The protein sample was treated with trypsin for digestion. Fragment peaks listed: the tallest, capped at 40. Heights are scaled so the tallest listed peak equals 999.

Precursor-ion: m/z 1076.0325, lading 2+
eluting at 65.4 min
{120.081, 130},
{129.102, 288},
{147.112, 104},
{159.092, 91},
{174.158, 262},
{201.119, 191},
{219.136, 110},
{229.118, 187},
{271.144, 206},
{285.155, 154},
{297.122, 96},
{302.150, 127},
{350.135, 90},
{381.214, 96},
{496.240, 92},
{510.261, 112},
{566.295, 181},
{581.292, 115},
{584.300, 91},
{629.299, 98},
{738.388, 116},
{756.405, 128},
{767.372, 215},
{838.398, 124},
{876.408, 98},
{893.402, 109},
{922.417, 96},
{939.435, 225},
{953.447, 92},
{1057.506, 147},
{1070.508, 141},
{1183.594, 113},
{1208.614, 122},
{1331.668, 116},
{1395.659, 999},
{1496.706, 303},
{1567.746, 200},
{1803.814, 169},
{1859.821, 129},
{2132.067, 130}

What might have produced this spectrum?
- EVLGNAATPDIMTAWAEAYK [0.90]

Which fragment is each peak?
129.102: y1-H2O
147.112: y1
159.092: immonium W
229.118: b2
285.155: int. LGN
381.214: y3
496.240: b5-NH3
510.261: y4
566.295: b6-H2O
581.292: y5
584.300: b6
629.299: int. PDIMTA
738.388: b8-H2O
767.372: y6
838.398: y7
922.417: y8-NH3
953.447: y18-NH3^2
1070.508: y9
1183.594: y10
1395.659: y12
1496.706: y13
1567.746: y14

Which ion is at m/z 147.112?
The peak at m/z 147.112 comes from y1, that is, the last residue (K), charge 1+.

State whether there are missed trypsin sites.
Zero.

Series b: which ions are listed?
b2 and b6.